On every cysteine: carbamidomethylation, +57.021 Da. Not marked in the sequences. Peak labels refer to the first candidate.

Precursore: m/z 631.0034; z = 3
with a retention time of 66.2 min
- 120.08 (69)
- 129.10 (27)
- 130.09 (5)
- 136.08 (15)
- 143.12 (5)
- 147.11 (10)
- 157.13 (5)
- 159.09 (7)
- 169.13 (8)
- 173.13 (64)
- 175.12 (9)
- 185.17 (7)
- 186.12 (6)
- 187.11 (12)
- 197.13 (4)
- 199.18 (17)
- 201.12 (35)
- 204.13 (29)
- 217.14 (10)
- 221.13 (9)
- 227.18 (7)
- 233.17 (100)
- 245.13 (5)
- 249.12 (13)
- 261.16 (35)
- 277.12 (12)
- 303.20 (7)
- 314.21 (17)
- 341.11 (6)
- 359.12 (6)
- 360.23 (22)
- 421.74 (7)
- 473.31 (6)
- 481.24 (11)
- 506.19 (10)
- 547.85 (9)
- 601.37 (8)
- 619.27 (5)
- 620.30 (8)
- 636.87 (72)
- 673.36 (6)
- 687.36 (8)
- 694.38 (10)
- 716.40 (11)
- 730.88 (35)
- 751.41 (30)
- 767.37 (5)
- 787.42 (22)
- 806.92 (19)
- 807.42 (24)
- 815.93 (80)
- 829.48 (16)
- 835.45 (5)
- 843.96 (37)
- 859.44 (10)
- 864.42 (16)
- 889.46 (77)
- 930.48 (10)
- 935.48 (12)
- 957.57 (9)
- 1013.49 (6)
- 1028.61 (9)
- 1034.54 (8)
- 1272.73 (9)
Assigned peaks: a2 233.17 | y15²⁺ 815.93 | y16²⁺ 889.46 | y12²⁺ 636.87 | imm. F 120.08 | b2 261.16 | y14²⁺ 751.41 | y2 204.13 | y1-H2O 129.10 | y15-NH3²⁺ 807.42 | y4 360.23 | y15-H2O²⁺ 806.92 | y8 829.48 | int FE-CO 249.12 | int FE 277.12 | y2-NH3 187.11 | y7 716.40 | y1 147.11 | int PF-CO 217.14 | int FEND 506.19 | y13²⁺ 694.38 | y9 957.57 | y12 1272.73 | y10 1028.61 | y6 601.37 | y3 303.20 | y5 473.31 | y2-H2O 186.12 | int END 359.12 | int END-H2O 341.11 | int PF 245.13 | b5 619.27 | y1-NH3 130.09
Best candidate: IFENDPFAKLDQLGVGK
Estimated confidence: 0.75
Precursor neutral mass: 1889.988 Da

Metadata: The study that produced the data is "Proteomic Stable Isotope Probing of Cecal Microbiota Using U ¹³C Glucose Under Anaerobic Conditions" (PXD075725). Sample conditions: organism: mouse cecal microbiota; treatment: 100% U-13C glucose labelling; medium: deoxygenated M9 medium with 0.3 g/L sodium thioglycolate; setting: anaerobic incubation. For digestion, trypsin was used. Mass spectrometer: Orbitrap Fusion Lumos. Fragmentation method: HCD.